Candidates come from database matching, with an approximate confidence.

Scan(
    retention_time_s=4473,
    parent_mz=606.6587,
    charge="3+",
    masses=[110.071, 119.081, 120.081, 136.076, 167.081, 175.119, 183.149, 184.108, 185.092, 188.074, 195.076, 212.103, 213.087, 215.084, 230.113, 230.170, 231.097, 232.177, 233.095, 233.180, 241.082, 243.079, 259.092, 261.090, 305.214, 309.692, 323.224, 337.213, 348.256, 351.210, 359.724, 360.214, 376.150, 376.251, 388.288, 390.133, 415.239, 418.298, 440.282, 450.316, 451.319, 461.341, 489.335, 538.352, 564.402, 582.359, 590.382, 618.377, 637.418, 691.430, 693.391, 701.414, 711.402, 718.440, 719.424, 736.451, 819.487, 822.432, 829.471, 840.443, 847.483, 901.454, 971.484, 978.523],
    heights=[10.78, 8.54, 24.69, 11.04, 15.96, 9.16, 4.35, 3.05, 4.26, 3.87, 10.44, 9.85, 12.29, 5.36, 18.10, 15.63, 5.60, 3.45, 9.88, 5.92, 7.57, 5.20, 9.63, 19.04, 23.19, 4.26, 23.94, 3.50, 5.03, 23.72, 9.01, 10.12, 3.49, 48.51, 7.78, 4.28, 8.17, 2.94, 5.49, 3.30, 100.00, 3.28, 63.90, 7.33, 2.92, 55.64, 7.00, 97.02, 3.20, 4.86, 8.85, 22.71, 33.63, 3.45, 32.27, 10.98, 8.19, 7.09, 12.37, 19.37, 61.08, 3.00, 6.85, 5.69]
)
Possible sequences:
1. [TMTpro]-ALETQMEEMK[TMTpro] (secure)
Mods: a TMTpro tag on the N-terminus and a TMTpro tag on K10; Formula: C65[13C]14H134N14[15N]4O25S2; Calculated monoisotopic mass: 1816.9560 Da; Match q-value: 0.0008; Stretches of unproven order: none
Peak assignments: int TQ-H2O = 212.103 | int ET-H2O = 213.087 | int TQ = 230.113 | int ET = 231.097 | int ME-CO = 233.095 | int EE-H2O = 241.082 | int ME-H2O = 243.079 | int EE = 259.092 | int ME = 261.090 | intact tag = 305.214 | a1 = 348.256 | b1 = 376.251 | int MEE = 390.133 | y1 = 451.319 | a2 = 461.341 | b2 = 489.335 | y2 = 582.359 | a3 = 590.382 | b3 = 618.377 | a4 = 691.430 | y3-H2O = 693.391 | b4-H2O = 701.414 | y3 = 711.402 | b4 = 719.424 | a5 = 819.487 | y4-H2O = 822.432 | b5-H2O = 829.471 | y4 = 840.443 | b5 = 847.483 | y5 = 971.484 | b6 = 978.523

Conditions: The sample originates from Homo sapiens. Digest: trypsin. Instrument: Orbitrap Exploris 480 (fragmentation by HCD).